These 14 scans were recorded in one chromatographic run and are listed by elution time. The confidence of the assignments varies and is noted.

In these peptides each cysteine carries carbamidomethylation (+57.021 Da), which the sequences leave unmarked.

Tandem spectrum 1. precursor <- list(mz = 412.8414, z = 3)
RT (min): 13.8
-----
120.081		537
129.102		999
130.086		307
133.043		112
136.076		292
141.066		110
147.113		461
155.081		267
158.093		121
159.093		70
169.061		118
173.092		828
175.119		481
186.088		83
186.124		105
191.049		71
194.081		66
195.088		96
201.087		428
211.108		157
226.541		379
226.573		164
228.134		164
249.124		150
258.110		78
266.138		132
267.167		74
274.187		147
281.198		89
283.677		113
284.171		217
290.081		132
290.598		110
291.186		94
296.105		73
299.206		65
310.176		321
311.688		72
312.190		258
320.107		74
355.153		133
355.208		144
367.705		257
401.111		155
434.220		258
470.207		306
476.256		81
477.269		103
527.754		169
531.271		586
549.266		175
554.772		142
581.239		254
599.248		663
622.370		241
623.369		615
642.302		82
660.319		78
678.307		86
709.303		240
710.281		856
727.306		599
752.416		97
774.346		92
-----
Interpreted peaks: nothing assigned
Potential peptides: no confident match

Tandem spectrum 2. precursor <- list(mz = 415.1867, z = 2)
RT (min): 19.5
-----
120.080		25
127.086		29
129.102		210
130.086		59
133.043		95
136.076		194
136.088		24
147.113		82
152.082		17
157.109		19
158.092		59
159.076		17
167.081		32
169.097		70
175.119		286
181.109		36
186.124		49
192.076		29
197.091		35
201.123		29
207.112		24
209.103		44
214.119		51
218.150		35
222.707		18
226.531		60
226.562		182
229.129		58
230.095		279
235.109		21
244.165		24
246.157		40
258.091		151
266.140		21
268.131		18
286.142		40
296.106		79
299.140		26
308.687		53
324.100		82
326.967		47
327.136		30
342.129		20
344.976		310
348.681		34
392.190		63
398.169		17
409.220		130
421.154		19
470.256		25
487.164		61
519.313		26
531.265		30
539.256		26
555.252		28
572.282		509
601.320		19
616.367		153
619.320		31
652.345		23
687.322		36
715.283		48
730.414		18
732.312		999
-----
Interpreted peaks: nothing assigned
Potential peptides: no peptide assigned

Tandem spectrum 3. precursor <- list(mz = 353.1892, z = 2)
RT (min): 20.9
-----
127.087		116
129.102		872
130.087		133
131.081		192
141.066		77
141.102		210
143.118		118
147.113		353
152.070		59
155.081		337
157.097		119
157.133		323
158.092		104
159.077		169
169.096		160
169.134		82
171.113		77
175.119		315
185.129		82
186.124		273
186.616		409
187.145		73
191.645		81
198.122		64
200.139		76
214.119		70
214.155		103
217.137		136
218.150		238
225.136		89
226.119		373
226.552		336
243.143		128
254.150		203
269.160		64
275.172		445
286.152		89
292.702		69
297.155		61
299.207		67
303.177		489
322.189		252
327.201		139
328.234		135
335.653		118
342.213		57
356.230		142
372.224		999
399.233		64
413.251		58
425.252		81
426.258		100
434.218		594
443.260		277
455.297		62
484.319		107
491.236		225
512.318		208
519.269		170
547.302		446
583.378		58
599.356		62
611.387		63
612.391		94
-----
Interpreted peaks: 434.218 y4, 303.177 y3, 547.302 y5, 175.119 y1, 254.150 b3-18, 131.081 a2, 159.077 b2, 158.092 y1-17, 286.152 y3-17, 141.066 b2-18
Potential peptides:
* GTLMGAR 60%

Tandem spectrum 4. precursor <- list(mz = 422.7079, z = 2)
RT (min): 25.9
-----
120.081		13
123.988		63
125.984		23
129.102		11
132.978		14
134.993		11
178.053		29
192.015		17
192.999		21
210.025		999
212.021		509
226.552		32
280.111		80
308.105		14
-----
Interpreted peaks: nothing assigned
Potential peptides: no reliable match

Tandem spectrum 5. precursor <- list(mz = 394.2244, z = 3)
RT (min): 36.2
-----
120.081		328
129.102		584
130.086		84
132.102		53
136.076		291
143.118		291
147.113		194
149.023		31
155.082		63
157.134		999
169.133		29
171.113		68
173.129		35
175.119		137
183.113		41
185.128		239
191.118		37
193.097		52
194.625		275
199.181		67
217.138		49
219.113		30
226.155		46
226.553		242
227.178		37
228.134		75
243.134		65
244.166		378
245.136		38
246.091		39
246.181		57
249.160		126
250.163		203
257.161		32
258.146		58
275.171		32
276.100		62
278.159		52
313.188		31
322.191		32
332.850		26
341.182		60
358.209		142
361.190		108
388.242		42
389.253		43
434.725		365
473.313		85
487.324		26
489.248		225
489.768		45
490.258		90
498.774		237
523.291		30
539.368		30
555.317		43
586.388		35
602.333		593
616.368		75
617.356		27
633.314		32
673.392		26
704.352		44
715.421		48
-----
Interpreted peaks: 157.134 a2, 434.725 y7^2, 120.081 immonium F, 194.625 y3^2, 185.128 b2, 498.774 y8^2, 175.119 y1, 361.190 y6^2, 490.258 y8-17^2, 243.134 y4-18^2, 489.768 y8-18^2, 704.352 y6-17, 555.317 y9^2, 389.253 internal LKF, 388.242 y3, 633.314 y5-17, 257.161 b5-18^2, 332.850 y8^3
Potential peptides:
* ALKFAFDGRR 90%
Modifications: none; Mass error: +0.1 ppm
Apparently also in the isolation window: ALLMNPK, charge 2, m/z 393.73; its peaks: 147.113 y1, 244.166 y2, 358.209 y3, 489.248 y4, 602.333 y5, 715.421 y6

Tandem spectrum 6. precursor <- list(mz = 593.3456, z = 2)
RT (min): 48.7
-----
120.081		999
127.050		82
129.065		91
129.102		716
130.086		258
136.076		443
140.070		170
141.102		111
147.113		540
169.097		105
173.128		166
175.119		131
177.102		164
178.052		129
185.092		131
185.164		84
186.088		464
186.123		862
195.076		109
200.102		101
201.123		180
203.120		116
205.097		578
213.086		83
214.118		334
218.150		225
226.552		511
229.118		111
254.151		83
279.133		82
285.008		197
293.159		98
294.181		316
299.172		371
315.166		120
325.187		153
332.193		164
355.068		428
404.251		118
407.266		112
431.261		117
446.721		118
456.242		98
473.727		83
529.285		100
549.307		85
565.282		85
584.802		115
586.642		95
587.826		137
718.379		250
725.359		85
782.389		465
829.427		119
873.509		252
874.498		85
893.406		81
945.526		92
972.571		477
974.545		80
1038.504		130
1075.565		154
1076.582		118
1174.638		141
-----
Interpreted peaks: 186.123 a2, 129.102 y1-18, 147.113 y1, 972.571 y8, 214.118 b2, 130.086 y1-17, 873.509 y7, 404.251 y3, 456.242 internal VENL
Potential peptides:
* NVVENLIKEK 60%

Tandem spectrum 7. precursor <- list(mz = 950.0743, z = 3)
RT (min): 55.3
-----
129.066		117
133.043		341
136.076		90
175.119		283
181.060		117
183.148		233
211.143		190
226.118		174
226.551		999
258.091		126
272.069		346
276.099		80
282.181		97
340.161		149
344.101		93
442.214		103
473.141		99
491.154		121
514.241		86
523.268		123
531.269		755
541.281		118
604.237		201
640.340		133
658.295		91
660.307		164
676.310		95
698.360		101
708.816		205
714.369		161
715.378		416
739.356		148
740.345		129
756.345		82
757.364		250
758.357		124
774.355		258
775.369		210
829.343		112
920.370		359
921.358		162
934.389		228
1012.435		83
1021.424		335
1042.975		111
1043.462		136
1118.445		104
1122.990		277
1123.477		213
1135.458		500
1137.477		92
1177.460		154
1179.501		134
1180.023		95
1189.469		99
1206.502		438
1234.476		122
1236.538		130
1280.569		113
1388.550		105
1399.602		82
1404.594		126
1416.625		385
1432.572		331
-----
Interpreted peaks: nothing assigned
Potential peptides: not identified

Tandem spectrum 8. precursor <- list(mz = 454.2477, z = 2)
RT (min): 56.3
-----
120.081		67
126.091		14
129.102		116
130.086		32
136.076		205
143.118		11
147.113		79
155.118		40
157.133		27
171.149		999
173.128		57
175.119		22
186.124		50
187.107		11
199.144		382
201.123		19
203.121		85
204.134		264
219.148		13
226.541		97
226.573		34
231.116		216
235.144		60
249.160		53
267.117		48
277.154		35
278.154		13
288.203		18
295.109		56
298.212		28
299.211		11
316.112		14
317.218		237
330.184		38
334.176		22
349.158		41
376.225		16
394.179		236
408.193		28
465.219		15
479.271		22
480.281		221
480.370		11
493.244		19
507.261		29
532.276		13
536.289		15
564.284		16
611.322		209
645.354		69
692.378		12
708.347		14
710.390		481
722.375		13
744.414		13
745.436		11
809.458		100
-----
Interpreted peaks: 136.076 immonium Y, 645.354 y5, 235.144 a2, 175.119 y1, 288.203 y2, 376.225 b3, 532.276 y4, 744.414 y6
Potential peptides:
* YVLDELR 65%

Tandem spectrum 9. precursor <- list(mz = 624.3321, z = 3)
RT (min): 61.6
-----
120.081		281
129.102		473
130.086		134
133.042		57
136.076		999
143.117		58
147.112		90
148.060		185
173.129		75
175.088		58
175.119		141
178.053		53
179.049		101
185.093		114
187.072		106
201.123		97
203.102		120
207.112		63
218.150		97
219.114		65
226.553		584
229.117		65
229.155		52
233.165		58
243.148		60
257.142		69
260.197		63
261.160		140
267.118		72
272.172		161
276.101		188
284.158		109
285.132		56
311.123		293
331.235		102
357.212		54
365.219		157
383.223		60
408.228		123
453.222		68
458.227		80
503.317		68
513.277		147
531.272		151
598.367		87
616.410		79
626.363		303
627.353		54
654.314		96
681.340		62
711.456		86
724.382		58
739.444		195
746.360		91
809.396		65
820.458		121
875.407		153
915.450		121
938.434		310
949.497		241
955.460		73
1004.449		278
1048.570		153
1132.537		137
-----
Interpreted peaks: 136.076 immonium Y, 626.363 b5, 120.081 immonium F, 1004.449 y7, 739.444 b6, 875.407 y6, 513.277 b4, 175.119 y1, 1132.537 y8, 746.360 y5, 598.367 a5, 257.142 b4^2
Potential peptides:
* REVQLIKEENYFFR 98%
Modifications: none; Mass error: +0.4 ppm

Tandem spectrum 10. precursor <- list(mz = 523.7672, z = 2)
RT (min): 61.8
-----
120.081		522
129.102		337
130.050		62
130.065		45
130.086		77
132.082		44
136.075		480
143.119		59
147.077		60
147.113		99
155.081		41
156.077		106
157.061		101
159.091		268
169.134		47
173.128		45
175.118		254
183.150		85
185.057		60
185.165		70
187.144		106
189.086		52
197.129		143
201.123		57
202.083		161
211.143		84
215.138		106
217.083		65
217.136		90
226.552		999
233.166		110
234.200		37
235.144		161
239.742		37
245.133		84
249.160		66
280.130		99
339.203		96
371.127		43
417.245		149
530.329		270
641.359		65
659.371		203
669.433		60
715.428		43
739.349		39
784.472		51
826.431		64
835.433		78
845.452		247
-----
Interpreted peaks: 530.329 y4, 159.091 immonium W, 175.118 y1, 845.452 y6, 659.371 y5, 202.083 b2, 417.245 y3, 641.359 y5-18, 185.057 b2-17
Potential peptides:
* SNWEILER 95%
Modifications: none; Mass error: +0.6 ppm

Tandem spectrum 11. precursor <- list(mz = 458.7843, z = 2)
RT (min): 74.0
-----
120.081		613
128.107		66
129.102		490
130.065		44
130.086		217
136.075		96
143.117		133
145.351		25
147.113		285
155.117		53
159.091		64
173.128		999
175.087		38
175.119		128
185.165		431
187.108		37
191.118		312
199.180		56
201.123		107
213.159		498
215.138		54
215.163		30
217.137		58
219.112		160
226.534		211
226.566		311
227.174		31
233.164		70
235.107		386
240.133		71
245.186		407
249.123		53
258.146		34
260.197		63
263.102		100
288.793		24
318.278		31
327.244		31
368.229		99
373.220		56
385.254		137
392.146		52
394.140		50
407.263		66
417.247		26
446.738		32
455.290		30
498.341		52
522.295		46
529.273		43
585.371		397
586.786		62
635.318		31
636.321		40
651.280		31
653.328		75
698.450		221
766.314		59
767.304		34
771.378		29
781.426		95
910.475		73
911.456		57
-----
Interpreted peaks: 120.081 immonium F, 585.371 y5, 191.118 a2, 698.450 y6, 219.112 b2, 385.254 y3, 175.119 y1, 368.229 y3-17, 498.341 y4
Potential peptides:
* AFISIPIR 80%

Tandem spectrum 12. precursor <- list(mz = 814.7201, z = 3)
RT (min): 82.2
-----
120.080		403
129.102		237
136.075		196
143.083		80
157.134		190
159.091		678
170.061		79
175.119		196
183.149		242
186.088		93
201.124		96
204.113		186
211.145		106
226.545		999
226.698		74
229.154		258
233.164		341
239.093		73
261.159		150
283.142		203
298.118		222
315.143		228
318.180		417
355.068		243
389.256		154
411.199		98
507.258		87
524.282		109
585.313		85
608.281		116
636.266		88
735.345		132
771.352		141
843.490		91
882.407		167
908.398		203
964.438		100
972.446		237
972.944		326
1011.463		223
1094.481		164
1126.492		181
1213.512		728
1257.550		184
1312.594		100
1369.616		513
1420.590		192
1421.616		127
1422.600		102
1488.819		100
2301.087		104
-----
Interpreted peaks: 159.091 immonium W, 972.944 y15^2 iso1, 972.446 y15^2, 283.142 internal QPG, 908.398 y7, 175.119 y1, 136.075 immonium Y, 1420.590 y10, 157.134 a2, 1257.550 y9, 1094.481 y8, 771.352 y6, 608.281 y5, 524.282 internal PGQQL, 411.199 internal QPGQ
Potential peptides:
* AIWQPGQQLYYWHYSTMNR 90%
Modifications: none; Mass error: +0.4 ppm

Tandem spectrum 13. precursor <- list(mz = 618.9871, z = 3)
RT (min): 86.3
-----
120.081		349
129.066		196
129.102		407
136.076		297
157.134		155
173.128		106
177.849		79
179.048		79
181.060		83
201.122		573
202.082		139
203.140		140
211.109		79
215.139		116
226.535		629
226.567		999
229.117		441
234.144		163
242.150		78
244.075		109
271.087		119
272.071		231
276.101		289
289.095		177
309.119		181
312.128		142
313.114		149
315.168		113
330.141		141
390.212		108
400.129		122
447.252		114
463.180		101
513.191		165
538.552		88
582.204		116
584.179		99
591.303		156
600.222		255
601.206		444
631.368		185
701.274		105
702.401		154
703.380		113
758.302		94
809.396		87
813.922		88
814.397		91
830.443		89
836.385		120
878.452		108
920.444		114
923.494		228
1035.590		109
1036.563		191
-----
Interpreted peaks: 201.122 a2, 229.117 b2, 129.102 y1-18, 120.081 immonium F, 136.076 immonium Y, 923.494 y8, 1036.563 y9, 631.368 y6, 234.144 y2, 447.252 y4, 878.452 y15^2, 463.180 internal EADF, 813.922 y14^2, 211.109 b2-18
Potential peptides:
* VEADFEKIYEALNVSK 90%
Modifications: none; Mass error: -0.9 ppm

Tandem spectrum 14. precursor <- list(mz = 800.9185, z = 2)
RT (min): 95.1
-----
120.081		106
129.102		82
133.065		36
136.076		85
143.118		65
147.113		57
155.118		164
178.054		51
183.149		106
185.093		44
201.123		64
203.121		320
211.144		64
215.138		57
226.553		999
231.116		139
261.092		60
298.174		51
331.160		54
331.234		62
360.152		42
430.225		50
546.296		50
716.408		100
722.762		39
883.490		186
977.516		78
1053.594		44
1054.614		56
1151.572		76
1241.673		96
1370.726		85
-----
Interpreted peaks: 203.121 a2, 883.490 y7, 231.116 b2, 120.081 immonium F, 1241.673 y11, 136.076 immonium Y, 1370.726 y12, 129.102 y1-18, 331.234 y3, 147.113 y1, 1053.594 y9
Potential peptides:
* VMETSGIFEYIAIK 90%
Modifications: none; Mass error: +0.4 ppm

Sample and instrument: The sample analysed here came from Fervidobacterium changbaicum. Experimental condition: strain: CBS-1; genome: CP026721. Proteins were cut into peptides with trypsin. The mass spectrometer used for acquisition was Orbitrap Exploris 480.